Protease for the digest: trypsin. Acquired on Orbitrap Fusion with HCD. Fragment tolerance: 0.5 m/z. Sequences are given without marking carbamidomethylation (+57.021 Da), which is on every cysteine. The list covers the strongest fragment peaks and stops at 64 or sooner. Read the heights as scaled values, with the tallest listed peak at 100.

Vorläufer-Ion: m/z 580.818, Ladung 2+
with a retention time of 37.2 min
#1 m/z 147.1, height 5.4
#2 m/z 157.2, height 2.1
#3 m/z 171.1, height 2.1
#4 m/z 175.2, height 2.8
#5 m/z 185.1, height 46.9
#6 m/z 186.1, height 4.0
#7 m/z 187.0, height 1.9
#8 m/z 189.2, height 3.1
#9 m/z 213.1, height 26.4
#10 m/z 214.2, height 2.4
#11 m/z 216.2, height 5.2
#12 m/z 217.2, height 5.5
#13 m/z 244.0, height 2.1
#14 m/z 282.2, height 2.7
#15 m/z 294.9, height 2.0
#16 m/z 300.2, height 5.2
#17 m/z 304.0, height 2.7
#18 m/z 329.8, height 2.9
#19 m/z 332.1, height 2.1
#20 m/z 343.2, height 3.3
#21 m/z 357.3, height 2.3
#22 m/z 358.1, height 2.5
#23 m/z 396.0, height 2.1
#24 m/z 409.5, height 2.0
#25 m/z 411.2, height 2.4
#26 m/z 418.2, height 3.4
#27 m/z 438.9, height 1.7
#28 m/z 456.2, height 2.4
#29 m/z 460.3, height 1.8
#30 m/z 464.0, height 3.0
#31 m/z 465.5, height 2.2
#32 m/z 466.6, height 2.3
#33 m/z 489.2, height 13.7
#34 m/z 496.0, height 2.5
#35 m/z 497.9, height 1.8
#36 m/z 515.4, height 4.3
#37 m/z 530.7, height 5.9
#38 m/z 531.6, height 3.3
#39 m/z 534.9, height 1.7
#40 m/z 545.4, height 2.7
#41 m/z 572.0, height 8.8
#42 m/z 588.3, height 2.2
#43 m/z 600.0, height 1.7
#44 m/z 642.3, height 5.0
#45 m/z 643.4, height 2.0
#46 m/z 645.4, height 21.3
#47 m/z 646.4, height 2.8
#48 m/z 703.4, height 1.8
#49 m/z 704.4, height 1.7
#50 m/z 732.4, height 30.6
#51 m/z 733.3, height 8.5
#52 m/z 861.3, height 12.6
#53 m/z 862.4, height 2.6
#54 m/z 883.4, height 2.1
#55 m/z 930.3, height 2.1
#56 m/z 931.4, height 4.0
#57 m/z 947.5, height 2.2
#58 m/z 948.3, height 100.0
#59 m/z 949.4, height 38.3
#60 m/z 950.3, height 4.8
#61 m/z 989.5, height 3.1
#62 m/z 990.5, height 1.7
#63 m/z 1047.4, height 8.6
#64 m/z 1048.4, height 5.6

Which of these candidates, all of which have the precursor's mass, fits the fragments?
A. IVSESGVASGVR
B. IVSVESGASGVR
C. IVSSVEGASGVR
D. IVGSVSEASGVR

A. Counting the matched b and y ions gives 12 for A, 8 for B, 8 for C and 8 for D.

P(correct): 99%
Annotation: 157.2 y1-H2O; 175.2 y1; 185.1 a2; 213.1 b2; 282.2 b3-H2O; 300.2 b3; 411.2 b4-H2O; 418.2 y4; 489.2 y5; 572.0 precursor-H2O 2+; 588.3 y6; 645.4 y7; 646.4 y7 isotope; 732.4 y8; 733.3 y8 isotope; 861.3 y9; 862.4 y9 isotope; 930.3 y10-H2O; 931.4 y10-NH3; 948.3 y10; 949.4 y10 isotope; 1047.4 y11; 1048.4 y11 isotope